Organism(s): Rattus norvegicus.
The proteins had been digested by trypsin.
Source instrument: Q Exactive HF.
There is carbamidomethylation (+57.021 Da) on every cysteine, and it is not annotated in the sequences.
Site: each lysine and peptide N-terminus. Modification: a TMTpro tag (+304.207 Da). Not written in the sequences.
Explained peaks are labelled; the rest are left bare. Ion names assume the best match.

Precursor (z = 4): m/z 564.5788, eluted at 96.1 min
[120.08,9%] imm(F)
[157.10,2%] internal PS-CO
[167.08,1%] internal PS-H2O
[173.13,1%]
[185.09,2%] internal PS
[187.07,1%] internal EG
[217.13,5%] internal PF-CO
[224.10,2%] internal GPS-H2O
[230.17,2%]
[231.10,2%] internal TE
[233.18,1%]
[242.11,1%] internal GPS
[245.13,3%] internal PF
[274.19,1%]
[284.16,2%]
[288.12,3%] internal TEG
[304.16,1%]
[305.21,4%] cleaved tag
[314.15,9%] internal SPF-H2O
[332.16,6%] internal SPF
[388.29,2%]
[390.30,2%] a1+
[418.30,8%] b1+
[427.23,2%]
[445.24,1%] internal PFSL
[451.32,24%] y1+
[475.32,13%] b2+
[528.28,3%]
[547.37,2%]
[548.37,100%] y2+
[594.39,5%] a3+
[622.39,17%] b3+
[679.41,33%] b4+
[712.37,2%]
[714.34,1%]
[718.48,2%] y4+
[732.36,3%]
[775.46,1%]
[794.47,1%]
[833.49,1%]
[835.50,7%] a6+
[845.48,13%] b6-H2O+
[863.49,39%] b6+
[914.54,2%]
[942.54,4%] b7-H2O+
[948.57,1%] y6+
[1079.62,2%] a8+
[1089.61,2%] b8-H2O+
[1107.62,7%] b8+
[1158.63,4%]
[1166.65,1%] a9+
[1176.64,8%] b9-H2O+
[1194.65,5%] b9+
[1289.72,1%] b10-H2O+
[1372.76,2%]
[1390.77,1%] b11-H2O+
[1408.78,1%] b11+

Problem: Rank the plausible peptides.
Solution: IGFGPSPFSLTEGLPK 0.99